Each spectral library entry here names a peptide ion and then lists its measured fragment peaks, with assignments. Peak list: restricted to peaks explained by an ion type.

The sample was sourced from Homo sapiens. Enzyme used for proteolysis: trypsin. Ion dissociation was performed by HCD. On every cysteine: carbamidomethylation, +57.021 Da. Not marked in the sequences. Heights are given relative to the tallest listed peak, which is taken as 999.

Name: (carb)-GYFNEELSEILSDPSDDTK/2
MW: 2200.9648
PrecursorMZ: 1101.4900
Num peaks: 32
102.0555 52 E immonium
120.0810 501 F immonium
129.1024 61 y1-H2O
130.0865 54 y1-NH3
136.0758 420 Y immonium
147.1129 131 y1
217.0820 46 int SE
244.0930 166 int NE
248.1606 60 y2
262.1186 70 int FN
264.0983 231 b2
363.1872 58 y3
373.1347 201 int NEE
383.1731 46 a3
391.1624 68 int FNE
411.1673 173 b3
415.1462 47 int DPSD
478.2148 58 y4
525.2101 55 b4
644.2897 123 y6-H2O
654.2521 307 b5
662.2997 999 y6
766.2667 126 b6-NH3
777.3266 335 y7
783.2958 273 b6
864.3587 352 y8
896.3790 262 b7
977.4435 328 y9
1090.5256 154 y10
1306.5996 185 y12
1419.6815 54 y13
1420.6796 57 y13 M+1
Assignment confidence: 99%

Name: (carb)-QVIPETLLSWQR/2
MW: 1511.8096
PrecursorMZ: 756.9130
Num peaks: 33
144.0768 76 a1
172.0716 709 b1
175.1191 49 y1
199.1077 24 int PE-CO
209.0924 11 int PE-H2O
215.1397 11 int TL
227.1021 43 int PE
243.1448 26 a2
254.1133 18 b2-NH3
271.1399 717 b2
286.1504 21 y2-NH3
303.1779 26 y2
310.1403 24 int PET-H2O
328.1505 52 int PET
356.2284 16 a3
384.2242 42 b3
441.2338 52 int IPET
472.2291 13 y3-NH3
489.2570 29 y3
554.3165 16 int PETLL
556.2944 22 y9-H2O^2
559.2598 11 y4-NH3
565.3023 27 y9^2
576.2883 82 y4
689.3726 58 y5
802.4540 35 y6
903.5043 126 y7
1014.5367 14 y8-H2O
1032.5477 49 y8
1111.5901 51 y9-H2O
1129.5991 999 y9
1242.6812 39 y10
1341.7554 39 y11
Assignment confidence: 99%

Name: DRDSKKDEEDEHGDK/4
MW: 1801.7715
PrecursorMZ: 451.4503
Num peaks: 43
102.0554 106 E immonium
110.0716 476 H immonium
112.0870 68 R-NH3 immonium
129.1024 999 y1-H2O
130.0864 272 y1-NH3
147.1130 365 y1
195.0882 60 int HG
216.1337 91 int SK
217.0819 123 int DE-CO
228.6140 179 y4^2
245.0769 115 int DE
255.1088 103 b2-NH3
262.1390 76 y2
272.1360 77 b2
284.1298 361 y5-H2O^2
293.1357 227 y5^2
319.1619 294 y3
365.6962 118 b6^2
387.1625 415 b3
401.1715 63 y10^3
414.2011 71 b7-H2O^2
422.6951 117 y14^4
422.9424 71 y14^4 M+1
446.9489 89 prec-H2O^4
447.1961 193 prec-NH3^4
447.4465 148 prec-NH3^4 M+1
456.2239 100 y4
470.6857 100 y8-H2O^2
472.8802 201 y12^3
473.2119 217 y12^3 M+1
474.1901 82 b4
537.2042 150 y9^2
552.2519 72 b9^2
552.8952 134 b14^3
553.2308 158 b14^3 M+1
600.7618 73 b10-H2O^2
601.2560 150 y10^2
602.2897 256 b5
609.7643 261 b10^2
610.2664 264 b10^2 M+1
674.2840 70 b11^2
674.7891 83 b11^2 M+1
829.3265 60 y7
Assignment confidence: 99%

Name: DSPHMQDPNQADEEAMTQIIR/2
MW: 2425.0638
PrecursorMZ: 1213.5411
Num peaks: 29
101.0713 70 Q immonium
110.0716 176 H immonium
175.1190 387 y1
207.1236 138 int PH-CO
235.1194 306 int PH
259.0921 74 int EE
288.2019 150 y2
409.1803 122 a4
437.1782 664 b4
529.3422 67 y4
568.2148 397 b5
609.2447 433 int PHMQD
630.3892 146 y5
696.2734 449 b6
761.4265 71 y6
794.2805 122 b7-NH3
811.3020 999 b7
832.4667 163 y7
1063.9802 145 y18^2
1064.4799 231 y18^2 M+1
1090.5588 381 y9
1112.5105 545 y19^2
1156.0272 211 y20^2
1205.0293 423 prec-NH3^2
1276.6173 134 y11
1336.5000 69 b12
1615.7764 947 y14
1730.8286 232 y15
1989.8820 130 y17
Assignment confidence: 99%